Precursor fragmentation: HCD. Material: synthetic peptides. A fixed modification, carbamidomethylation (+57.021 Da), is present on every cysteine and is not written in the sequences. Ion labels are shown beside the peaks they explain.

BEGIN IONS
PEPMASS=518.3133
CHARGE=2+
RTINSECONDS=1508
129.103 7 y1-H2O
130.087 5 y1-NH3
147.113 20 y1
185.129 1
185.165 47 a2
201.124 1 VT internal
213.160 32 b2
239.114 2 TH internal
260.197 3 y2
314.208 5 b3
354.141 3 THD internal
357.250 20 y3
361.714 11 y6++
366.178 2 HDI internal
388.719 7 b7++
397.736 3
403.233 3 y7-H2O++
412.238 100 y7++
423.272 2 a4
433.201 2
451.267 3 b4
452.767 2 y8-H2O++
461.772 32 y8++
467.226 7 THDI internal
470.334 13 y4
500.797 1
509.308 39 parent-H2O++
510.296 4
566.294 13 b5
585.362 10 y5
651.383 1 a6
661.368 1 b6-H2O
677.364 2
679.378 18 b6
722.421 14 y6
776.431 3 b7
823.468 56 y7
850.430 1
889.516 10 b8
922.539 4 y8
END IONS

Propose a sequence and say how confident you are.
IVTHDIPIK
ID confidence: 99%

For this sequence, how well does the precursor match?
That is an error of -0.4 ppm, since the calculated m/z is 518.3135.